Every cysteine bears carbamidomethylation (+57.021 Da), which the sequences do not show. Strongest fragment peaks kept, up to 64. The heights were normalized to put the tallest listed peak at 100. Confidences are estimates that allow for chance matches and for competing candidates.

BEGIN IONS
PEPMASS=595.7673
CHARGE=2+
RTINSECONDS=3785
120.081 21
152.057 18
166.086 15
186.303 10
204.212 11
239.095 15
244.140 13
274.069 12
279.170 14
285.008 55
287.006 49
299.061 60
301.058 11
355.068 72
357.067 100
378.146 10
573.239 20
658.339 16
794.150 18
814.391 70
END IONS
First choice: SRES[+79.9663]MIQLF 0.80 / S[+79.9663]RESMIQLF 0.15
Localization is not certain.
Fragment matches, assuming the first: immonium F at 120.081 | y1 at 166.086 | b2 at 244.140 | y2 at 279.170 | b5-H3PO4 at 573.239 | b7-H3PO4 at 814.391

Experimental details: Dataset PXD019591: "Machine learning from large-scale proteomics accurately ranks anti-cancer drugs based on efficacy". Organism(s): Homo sapiens. Conditions of this sample: material: cancer cell line. The protein sample was treated with trypsin for digestion. Acquired on Q Exactive Plus.